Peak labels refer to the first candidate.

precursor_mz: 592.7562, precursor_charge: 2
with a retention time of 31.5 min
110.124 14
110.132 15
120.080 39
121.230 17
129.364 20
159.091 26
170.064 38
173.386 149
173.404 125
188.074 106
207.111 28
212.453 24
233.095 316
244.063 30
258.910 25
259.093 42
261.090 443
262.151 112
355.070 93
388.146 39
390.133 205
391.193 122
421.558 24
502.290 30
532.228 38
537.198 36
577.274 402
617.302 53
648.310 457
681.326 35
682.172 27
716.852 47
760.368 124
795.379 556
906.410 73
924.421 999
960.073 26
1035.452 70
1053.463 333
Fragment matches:
262.15 → y2
391.19 → y3
577.27 → y4
648.31 → y5
795.38 → y6
924.42 → y7
1053.46 → y8
261.09 → b2
390.13 → b3
537.20 → b4
906.41 → y7-H2O
1035.45 → y8-H2O
233.10 → a2
259.09 → int EQ(+0.98)
120.08 → Imm-F
159.09 → Imm-W
Putative peptide: MEQ(+0.98)FAWESR, 0.99
Modified residues: deamidation on Q3; Elemental formula: C52H73N13O17S; Mass error: +0.9 ppm; Explained intensity: 79%; Bond coverage: 7 of 8; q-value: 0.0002; Protein match: 1,4-dihydroxy-2-naphthoyl-CoA synthase (menB1, A0A0D8FU93)

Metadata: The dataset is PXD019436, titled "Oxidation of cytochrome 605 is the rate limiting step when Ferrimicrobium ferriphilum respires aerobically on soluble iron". Source organism: Ferrimicrobium acidiphilum DSM 19497. The sample: run type: fraction series; strain: DSM 19497; material: cells; fraction: basic reverse phase fraction 06. The protease here was trypsin. Spectra were acquired by HCD fragmentation; the instrument was Orbitrap Fusion.